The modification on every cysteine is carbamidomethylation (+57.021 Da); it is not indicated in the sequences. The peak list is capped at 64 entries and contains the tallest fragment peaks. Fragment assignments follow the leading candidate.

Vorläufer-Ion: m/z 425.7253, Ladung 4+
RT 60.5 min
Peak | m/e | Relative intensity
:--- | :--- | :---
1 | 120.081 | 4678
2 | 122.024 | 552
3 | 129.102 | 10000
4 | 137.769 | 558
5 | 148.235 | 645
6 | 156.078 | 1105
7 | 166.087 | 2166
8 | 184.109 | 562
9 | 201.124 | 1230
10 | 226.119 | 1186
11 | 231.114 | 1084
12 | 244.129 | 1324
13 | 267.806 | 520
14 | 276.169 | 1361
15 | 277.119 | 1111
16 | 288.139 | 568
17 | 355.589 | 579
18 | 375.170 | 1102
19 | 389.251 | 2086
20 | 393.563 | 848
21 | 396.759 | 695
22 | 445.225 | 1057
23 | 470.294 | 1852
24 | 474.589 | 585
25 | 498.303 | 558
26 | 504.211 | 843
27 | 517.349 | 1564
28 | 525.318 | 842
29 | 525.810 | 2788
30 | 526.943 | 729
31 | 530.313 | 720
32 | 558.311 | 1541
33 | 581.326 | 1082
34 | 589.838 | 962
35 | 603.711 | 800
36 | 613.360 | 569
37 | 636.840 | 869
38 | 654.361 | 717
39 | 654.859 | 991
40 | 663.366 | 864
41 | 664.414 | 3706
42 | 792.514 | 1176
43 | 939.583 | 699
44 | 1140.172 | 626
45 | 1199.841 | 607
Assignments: 276.169 y2 +RT | 389.251 y3 +L | 517.349 y4 +K | 664.414 y5 +F | 792.514 y6 +K | 396.759 y6²⁺ | 939.583 y7 +F | 470.294 y7²⁺ | 663.366 y10²⁺ +EEQ | 244.129 b2 +DK | 375.170 b3 +M | 504.211 b4 +E | 525.318 y8-H2O²⁺ | 525.810 y8-NH3²⁺ | 589.838 y9-H2O²⁺ | 654.361 y10-H2O²⁺ | 654.859 y10-NH3²⁺ | 226.119 b2-H2O | 120.081 imm. F
Possible sequences:
  DKMEEQFKFKLRT [0.99]
Modified residues: none
Formula: C76H122N20O22S
Calculated monoisotopic mass: 1698.8763 Da
Share of listed intensity explained: 48%
Bond coverage: 9 of 12
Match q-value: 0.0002
Species: Trichoplusia ni
Measured neutral mass: 1698.872 Da
Order not fixed by the main ion series: D1-K2, E5-Q6, R12-T13

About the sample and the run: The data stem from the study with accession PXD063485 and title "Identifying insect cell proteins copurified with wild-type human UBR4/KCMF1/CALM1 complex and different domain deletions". The sample derives from Trichoplusia ni. Experimental condition: strain: High Five cells; material: purified recombinant human UBR4/KCMF1/CALM1 complex with copurified insect proteins; extract: HisTrap affinity and size-exclusion purification. The protease used was Asp-N. Mass spectrometer Orbitrap Exploris 480, fragmentation HCD.